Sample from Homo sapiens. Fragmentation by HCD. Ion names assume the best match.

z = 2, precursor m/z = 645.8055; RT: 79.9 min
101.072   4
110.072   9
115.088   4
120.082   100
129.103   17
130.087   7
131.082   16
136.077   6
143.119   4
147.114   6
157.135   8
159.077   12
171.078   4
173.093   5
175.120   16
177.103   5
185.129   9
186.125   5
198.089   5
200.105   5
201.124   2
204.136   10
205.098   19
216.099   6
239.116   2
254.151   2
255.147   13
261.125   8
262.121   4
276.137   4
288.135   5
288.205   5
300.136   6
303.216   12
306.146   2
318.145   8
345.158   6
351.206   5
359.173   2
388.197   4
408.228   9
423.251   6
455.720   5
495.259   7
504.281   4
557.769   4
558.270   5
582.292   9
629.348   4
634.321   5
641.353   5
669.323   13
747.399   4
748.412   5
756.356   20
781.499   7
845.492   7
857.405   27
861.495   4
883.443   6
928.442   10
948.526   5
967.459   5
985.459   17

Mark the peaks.
120.082: imm F; 857.405: y9; 756.356: y8; 205.098: int. FG; 129.103: y1-H2O; 985.459: y11; 131.082: a2; 669.323: y7; 159.077: b2; 204.136: y2; 928.442: y10; 408.228: y4; 582.292: y6; 495.259: y5; 130.087: y1-NH3; 345.158: b4-H2O; 147.114: y1; 351.206: y3; 177.103: int. FG-CO; 455.720: y10-H2O^2+; 173.093: int. AT; 967.459: y11-H2O; 558.270: y12-H2O^2+ 13C; 288.135: b3-H2O; 186.125: y2-H2O; 262.121: int. GFG; 557.769: y12-H2O^2+; 276.137: int. AFG; 306.146: b3

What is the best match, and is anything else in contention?
SAFGATSSSSGFGK [99%]

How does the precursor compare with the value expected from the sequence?
Theoretical m/z = 645.8017, thus error = +5.9 ppm.